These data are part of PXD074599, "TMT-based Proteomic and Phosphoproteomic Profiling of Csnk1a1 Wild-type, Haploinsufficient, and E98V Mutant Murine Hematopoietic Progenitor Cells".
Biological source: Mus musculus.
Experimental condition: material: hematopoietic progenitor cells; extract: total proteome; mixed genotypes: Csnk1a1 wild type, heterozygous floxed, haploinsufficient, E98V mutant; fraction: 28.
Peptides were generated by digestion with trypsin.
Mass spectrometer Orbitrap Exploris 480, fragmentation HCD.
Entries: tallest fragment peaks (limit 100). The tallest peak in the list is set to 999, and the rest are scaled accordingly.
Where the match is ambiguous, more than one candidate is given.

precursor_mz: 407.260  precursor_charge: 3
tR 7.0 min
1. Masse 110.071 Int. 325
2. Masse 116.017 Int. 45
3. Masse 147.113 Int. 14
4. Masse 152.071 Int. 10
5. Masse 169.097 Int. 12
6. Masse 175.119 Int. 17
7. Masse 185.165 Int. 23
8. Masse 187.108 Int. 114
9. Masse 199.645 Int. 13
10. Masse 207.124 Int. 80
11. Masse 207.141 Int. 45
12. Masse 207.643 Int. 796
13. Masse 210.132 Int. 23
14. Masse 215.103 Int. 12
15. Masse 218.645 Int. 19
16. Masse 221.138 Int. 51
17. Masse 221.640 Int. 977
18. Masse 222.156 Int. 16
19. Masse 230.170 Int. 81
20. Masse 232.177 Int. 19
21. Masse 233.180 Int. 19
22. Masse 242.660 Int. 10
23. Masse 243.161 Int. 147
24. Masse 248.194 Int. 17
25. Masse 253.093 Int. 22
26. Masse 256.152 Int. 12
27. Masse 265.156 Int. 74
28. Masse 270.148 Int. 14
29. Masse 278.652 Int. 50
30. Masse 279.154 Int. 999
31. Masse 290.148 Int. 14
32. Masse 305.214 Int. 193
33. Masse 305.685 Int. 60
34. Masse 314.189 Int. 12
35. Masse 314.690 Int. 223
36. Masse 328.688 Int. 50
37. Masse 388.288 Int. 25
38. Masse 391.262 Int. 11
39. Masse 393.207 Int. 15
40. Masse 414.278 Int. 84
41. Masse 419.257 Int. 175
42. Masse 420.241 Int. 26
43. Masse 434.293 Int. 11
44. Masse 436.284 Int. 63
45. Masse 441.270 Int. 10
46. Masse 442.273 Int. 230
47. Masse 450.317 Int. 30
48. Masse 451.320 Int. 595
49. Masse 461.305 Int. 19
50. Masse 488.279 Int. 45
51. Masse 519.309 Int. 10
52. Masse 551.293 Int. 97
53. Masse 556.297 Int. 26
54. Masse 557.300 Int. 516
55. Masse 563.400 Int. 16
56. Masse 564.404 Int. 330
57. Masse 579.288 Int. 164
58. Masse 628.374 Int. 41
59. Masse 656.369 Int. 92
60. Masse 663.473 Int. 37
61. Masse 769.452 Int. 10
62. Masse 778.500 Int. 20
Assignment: (ac)-SLLGSGVLK(tmtpro)
Estimated confidence: 60%
Next best: none in contention
Observed mass: 1218.758 Da
Peak assignments: 305.214 -> whole tag; 434.293 -> y1-NH3; 451.320 -> y1; 557.300 -> b6; 564.404 -> y2; 628.374 -> a7; 656.369 -> b7; 663.473 -> y3; 769.452 -> b8